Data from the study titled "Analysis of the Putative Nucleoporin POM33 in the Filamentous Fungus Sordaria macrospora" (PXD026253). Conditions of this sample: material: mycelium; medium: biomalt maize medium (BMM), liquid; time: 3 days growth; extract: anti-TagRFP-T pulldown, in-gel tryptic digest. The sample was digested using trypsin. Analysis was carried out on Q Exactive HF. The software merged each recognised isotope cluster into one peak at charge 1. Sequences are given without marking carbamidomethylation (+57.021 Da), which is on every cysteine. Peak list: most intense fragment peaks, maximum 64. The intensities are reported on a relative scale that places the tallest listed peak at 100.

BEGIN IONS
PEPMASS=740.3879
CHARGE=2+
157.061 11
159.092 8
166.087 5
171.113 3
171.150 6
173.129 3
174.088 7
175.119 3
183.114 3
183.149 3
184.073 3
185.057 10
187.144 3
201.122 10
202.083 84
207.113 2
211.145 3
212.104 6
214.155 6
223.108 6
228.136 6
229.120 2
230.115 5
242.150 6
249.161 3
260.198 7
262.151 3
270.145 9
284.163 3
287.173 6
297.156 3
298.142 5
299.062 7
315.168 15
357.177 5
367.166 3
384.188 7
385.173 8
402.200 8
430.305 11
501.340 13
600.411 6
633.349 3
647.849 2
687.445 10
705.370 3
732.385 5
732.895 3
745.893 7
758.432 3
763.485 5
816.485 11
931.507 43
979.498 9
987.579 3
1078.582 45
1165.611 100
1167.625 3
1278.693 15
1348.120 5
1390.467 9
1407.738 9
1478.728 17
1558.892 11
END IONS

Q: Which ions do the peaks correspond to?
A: 260.198 y2 +LK; 430.305 y4 +GL; 501.340 y5 +A; 600.411 y6 +V; 687.445 y7 +S; 816.485 y8 +E; 931.507 y9 +D; 1078.582 y10 +F; 1165.611 y11 +S; 1278.693 y12 +I; 202.083 b2 +SN; 315.168 b3 +I; 402.200 b4 +S; 184.073 b2-18; 185.057 b2-17; 297.156 b3-18; 298.142 b3-17; 384.188 b4-18; 385.173 b4-17; 174.088 a2; 287.173 a3; 171.113 internal VA; 173.129 internal IS-28; 183.114 internal IS-18; 201.122 internal IS; 228.136 internal NI; 242.150 internal AGL

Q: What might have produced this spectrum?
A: SNISFDESVAGLLK (0.99)

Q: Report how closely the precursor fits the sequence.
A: Against the calculated m/z of 740.3881, the error is -0.3 ppm.